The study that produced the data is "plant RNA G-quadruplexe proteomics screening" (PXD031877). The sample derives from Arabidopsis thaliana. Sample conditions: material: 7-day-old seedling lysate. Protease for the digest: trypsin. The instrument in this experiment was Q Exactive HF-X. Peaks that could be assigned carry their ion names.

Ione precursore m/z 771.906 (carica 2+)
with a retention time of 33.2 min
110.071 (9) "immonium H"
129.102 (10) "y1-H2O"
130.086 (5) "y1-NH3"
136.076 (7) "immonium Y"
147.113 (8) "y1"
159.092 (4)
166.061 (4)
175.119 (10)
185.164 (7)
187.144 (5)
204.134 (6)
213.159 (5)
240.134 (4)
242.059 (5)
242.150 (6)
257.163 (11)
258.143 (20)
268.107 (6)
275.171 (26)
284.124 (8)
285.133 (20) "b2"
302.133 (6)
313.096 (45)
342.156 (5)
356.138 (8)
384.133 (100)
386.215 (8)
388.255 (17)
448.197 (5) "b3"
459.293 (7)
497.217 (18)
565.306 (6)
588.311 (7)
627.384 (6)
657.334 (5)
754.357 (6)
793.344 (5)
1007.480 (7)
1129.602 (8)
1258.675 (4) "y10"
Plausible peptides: {"FHYGLTEH[+57.0215]QLLK": 0.30, "FHYGLTE[+57.0215]HQLLK": 0.05, "something else": 0.65}
Positional isomers that this scan does not fully resolve.